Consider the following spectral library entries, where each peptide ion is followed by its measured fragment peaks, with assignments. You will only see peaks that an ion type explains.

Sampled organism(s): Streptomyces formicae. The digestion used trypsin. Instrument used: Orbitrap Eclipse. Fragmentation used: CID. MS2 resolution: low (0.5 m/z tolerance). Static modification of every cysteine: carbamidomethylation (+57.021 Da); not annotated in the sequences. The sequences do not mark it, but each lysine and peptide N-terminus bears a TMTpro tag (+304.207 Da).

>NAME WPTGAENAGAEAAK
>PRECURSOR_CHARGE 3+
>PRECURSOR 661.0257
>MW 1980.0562
451.4 <90> <y1>
452.3 <13> <y1 13C>
491.3 <20> <b1>
522.4 <70> <y2>
523.4 <13> <y2 13C>
566.2 <18> <b8^2+>
593.4 <33> <y3>
595.3 <9> <b9^2+>
630.2 <36> <b10^2+>
694.8 <51> <b11^2+>
722.4 <18> <y4>
723.4 <3> <y4 13C>
730.3 <100> <b12^2+>
765.9 <92> <b13^2+>
850.5 <5> <y6>
1060.4 <3> <b7>
1131.5 <6> <b8>
1132.6 <4> <b8 13C>
1188.5 <3> <b9>
Chance of being right: 99%

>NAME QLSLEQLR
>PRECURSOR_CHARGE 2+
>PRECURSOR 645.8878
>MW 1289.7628
416.3 <74> <y3>
433.3 <45> <b1>
546.3 <27> <b2>
605.4 <31> <a3>
637.2 <100> <prec-H2O^2+>
745.4 <35> <y6>
746.5 <37> <b4>
875.5 <83> <b5>
1003.5 <48> <b6>
1116.6 <72> <b7>
Chance of being right: 99%

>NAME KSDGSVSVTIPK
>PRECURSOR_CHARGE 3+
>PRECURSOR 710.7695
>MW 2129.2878
451.3 <6> <y1>
470.2 <11> <b3^2+>
548.4 <100> <y2>
549.3 <39> <y2 13C>
591.8 <10> <b6^2+>
661.6 <15> <y3>
675.9 <15> <b8-H2O^2+>
684.9 <16> <b8^2+>
726.4 <16> <b9-H2O^2+>
735.9 <33> <b9^2+>
762.5 <12> <y4>
763.5 <7> <y4 13C>
791.9 <23> <b10^2+>
Chance of being right: 99%

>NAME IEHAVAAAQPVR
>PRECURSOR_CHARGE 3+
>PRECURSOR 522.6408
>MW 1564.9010
342.7 <50> <b3^2+>
371.2 <10> <y3>
378.3 <100> <b4^2+>
427.7 <57> <b5^2+>
463.2 <53> <b6^2+>
498.8 <35> <b7^2+>
499.4 <19> <y4>
500.3 <2> <y4 13C>
510.2 <2> <y10^2+>
534.4 <11> <b8^2+>
547.4 <12> <b2>
548.3 <2> <b2 13C>
570.4 <19> <y5>
571.2 <5> <y5 13C>
598.5 <16> <b9^2+>
641.4 <28> <y6>
642.4 <6> <y6 13C>
684.3 <7> <b3>
696.4 <2> <b11^2+>
712.4 <55> <y7>
713.4 <14> <y7 13C>
755.4 <2> <b4>
811.5 <29> <y8>
812.5 <9> <y8 13C>
882.5 <9> <y9>
883.4 <3> <y9 13C>
Chance of being right: 99%

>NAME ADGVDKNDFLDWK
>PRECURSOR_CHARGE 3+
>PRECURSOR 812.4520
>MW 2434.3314
451.3 <34> <y1>
491.2 <39> <b2>
637.3 <93> <y2>
712.3 <73> <b8^2+>
752.3 <41> <y3>
762.4 <27> <b5>
786.2 <100> <b9^2+>
837.4 <29> <y8^2+>
842.6 <26> <b10^2+>
899.9 <68> <b11^2+>
973.0 <66> <y11^2+>
1012.6 <46> <y5>
1030.6 <25> <y12^2+>
Chance of being right: 99%

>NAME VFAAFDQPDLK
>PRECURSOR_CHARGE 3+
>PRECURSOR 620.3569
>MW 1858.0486
388.7 <100> <y4^2+>
420.7 <24> <b5^2+>
451.3 <74> <y1>
452.3 <10> <y1 13C>
452.8 <12> <y5^2+>
478.3 <13> <b6^2+>
542.3 <9> <b7^2+>
564.4 <11> <y2>
590.9 <14> <b8^2+>
648.3 <13> <b9^2+>
679.4 <23> <y3>
693.4 <37> <b4>
705.1 <51> <b10^2+>
776.5 <68> <y4>
777.5 <14> <y4 13C>
840.5 <23> <b5>
1083.5 <55> <b7>
1084.6 <16> <b7 13C>
Chance of being right: 99%